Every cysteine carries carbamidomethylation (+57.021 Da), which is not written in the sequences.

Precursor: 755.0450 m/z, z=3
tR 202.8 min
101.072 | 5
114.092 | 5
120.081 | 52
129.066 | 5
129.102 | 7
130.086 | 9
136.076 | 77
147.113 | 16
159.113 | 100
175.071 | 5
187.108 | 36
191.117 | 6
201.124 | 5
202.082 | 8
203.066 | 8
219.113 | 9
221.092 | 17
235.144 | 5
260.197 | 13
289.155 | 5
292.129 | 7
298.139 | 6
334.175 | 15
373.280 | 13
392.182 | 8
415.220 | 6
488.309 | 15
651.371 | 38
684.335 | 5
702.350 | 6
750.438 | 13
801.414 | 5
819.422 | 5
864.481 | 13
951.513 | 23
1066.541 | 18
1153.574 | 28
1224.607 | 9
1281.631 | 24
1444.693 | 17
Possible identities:
1. SVFAN(deam)SLVYGASDSNVYDLLK, 0.95
Modifications: deamidation on N5; Intensity explained: 96%; Bonds covered: 15 of 20; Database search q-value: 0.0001
Annotation:
101.072 | 5 <int GA-CO>
114.092 | 5 <unassigned>
120.081 | 52 <immonium F>
129.066 | 5 <int GA>
129.102 | 7 <y1-H2O>
130.086 | 9 <y1-NH3>
136.076 | 77 <immonium Y>
147.113 | 16 <y1>
159.113 | 100 <a2>
175.071 | 5 <int N(deam)S-CO>
187.108 | 36 <b2>
191.117 | 6 <int FA-CO>
201.124 | 5 <int SL>
202.082 | 8 <int SN>
203.066 | 8 <int N(deam)S>
219.113 | 9 <int FA>
221.092 | 17 <int YG>
235.144 | 5 <unassigned>
260.197 | 13 <y2>
289.155 | 5 <unassigned>
292.129 | 7 <int YGA>
298.139 | 6 <unassigned>
334.175 | 15 <b3>
373.280 | 13 <y3>
392.182 | 8 <int YDL>
415.220 | 6 <int N(deam)SLV>
488.309 | 15 <y4>
651.371 | 38 <y5>
684.335 | 5 <unassigned>
702.350 | 6 <b7-H2O>
750.438 | 13 <y6>
801.414 | 5 <b8-H2O>
819.422 | 5 <b8>
864.481 | 13 <y7>
951.513 | 23 <y8>
1066.541 | 18 <y9>
1153.574 | 28 <y10>
1224.607 | 9 <y11>
1281.631 | 24 <y12>
1444.693 | 17 <y13>

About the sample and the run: The sample derives from Homo sapiens. Conditions of this sample: material: tumor tissue; clinical group: adamantinomatous craniopharyngioma. Peptides were generated by digestion with trypsin. Acquired on Q Exactive Plus with HCD.